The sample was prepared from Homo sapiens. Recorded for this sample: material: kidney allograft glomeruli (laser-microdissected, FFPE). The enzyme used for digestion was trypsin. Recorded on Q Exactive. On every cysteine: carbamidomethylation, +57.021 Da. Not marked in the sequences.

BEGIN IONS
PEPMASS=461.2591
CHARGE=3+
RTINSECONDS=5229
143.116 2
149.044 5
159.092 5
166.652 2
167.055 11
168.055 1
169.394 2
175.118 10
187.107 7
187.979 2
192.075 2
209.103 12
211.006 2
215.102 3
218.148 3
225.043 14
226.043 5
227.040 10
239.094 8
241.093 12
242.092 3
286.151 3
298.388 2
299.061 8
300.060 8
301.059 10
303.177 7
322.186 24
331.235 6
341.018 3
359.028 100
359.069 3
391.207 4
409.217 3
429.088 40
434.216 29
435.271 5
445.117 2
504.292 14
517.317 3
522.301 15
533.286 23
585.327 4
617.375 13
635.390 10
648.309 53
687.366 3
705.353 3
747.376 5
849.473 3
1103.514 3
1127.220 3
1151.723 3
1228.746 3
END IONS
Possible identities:
1) AHLLSLVDVMQR [0.99]
Mods: none; Matched intensity: 44%; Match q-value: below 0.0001; Protein: von Willebrand factor (VWF, P04275); Protein positions: 1752-1763; Species: Homo sapiens
Peak identities: 175.118 y1 | 303.177 y2 | 434.216 y3 | 533.286 y4 | 648.309 y5 | 747.376 y6 | 209.103 b2 | 322.186 b3 | 435.271 b4 | 522.301 b5 | 635.390 b6 | 849.473 b8 | 286.151 y2-NH3 | 504.292 b5-H2O | 617.375 b6-H2O | 187.107 VD-CO internal | 215.102 VD internal